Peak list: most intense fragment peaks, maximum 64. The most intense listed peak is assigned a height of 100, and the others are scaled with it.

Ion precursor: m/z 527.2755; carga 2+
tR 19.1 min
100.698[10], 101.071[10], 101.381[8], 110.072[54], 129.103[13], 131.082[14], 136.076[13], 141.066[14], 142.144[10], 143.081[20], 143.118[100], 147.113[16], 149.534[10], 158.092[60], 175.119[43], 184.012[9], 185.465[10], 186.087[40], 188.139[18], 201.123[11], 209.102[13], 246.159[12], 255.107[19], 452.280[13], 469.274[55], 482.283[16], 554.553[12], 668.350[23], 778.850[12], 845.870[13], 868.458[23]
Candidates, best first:
1. NASLADVHAR (high, 98%)
Mods: none
Elemental formula: C43H72N16O15
Precursor mass error: +0.1 ppm
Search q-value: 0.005
Neutral mass: 1052.536 Da
Order not shown by the fragments: N1-A2, S3-L4, A5-D6, V7-H8
Fragment matches:
immonium H: 110.072
a2: 158.092
y1: 175.119
b2: 186.087
int. SL: 201.123
int. HA: 209.102
y2: 246.159
b3-H2O: 255.107
y4: 482.283
y6: 668.350
y8: 868.458

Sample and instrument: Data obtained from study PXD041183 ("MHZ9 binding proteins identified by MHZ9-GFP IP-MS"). Sampled organism(s): Oryza sativa. Conditions of this sample: material: etiolated seedlings; treatment: ethylene; dose: 10 μL/L; time: 8 h ethylene, 2-day-old seedlings; extract: GFP-Trap immunoprecipitation. Cleaved with trypsin. Which instrument? Q Exactive.